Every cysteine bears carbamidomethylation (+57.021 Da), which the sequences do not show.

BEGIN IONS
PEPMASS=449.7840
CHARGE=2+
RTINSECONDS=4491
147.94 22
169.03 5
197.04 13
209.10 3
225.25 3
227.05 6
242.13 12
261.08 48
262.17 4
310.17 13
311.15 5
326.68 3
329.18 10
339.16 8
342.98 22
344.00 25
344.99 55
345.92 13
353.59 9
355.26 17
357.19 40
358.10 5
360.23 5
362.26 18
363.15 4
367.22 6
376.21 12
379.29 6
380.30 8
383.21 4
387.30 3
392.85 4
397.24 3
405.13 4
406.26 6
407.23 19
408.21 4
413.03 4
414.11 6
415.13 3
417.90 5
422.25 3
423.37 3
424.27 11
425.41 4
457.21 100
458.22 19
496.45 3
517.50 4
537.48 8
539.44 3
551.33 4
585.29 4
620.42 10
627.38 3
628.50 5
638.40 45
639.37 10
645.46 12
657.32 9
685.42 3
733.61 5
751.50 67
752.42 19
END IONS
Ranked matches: {"LKSIPVLE": "firm"}
Modifications: none
Backbone bonds with an ion: 6 of 7
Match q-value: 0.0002
Stretches of unproven order: L1-K2
Peak labels: {"y1": 147.94, "b2-NH3": 225.25, "b2": 242.13, "y2": 261.08, "b3": 329.18, "y3": 360.23, "b7^2+": 376.21, "b4-H2O": 424.27, "b4-H2O isotope": 425.41, "y4": 457.21, "y4 isotope": 458.22, "b5": 539.44, "b6-H2O": 620.42, "b6": 638.40, "y6": 657.32, "b7": 751.50, "b7 isotope": 752.42}

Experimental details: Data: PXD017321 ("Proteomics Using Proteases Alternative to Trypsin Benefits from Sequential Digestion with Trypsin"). Species of origin: Schizosaccharomyces pombe OY26. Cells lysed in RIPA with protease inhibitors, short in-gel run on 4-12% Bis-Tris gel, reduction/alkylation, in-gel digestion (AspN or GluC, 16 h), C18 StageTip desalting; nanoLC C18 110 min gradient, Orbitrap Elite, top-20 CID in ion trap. The sample: strain: oy26; material: whole cell lysate; extract: in-gel digest with GluC. Digestion: Glu-C. Mass spectrometer LTQ Orbitrap Elite, fragmentation CID. Fragment m/z values are accurate only to about 0.5.